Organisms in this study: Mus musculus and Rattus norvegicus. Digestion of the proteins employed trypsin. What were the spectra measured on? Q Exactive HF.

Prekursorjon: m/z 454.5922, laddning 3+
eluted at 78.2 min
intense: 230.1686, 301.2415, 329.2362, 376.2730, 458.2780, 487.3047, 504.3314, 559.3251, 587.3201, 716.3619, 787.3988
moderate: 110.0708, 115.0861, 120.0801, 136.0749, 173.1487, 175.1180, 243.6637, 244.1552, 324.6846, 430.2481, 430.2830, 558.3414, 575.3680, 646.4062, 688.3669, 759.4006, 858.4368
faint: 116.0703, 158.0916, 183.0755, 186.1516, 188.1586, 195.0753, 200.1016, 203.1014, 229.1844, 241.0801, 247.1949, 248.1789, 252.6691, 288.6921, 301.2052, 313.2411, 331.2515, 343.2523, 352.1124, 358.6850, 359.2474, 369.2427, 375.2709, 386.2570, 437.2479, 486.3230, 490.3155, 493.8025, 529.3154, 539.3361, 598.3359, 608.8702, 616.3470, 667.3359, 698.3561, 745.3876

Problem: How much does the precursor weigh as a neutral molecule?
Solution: 1360.755 Da, from (m/z − 1.00728) × 3.

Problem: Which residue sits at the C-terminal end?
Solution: K (lysine).

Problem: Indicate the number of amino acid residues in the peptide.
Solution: Residue count: 8.

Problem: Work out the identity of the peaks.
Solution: 376.2730 [y1 +K(+229.16)] | 504.3314 [y2 +Q] | 252.6691 [y2(2+)] | 575.3680 [y3 +A] | 646.4062 [y4 +A] | 329.2362 [b1 +(+229.16)-V] | 458.2780 [b2 +E] | 587.3201 [b3 +E] | 716.3619 [b4 +E] | 787.3988 [b5 +A] | 858.4368 [b6 +A] | 359.2474 [y1-NH3] | 486.3230 [y2-H2O] | 487.3047 [y2-NH3] | 244.1552 [y2-NH3(2+)] | 558.3414 [y3-NH3] | 698.3561 [b4-H2O] | 301.2415 [a1] | 430.2830 [a2] | 559.3251 [a3] | 688.3669 [a4] | 759.4006 [a5] | 200.1016 [internal-AQ] | 230.1686 [intact tag]

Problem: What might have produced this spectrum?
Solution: (+229.16)-VEEEAAQK(+229.16) (confident, 99%)

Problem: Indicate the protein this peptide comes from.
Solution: Myosin-9 (Myh9, Q8VDD5, Mus musculus), residues 1092 to 1099; the same sequence is also encoded elsewhere (other genes: 1).

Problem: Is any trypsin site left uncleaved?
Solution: None present.

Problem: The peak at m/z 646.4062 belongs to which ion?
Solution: m/z: 646.4062 | Ion: y4 | Description: the last 4 residues (AAQK), charge 1+

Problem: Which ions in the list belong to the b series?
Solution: b1, b2, b3, b4, b5 and b6.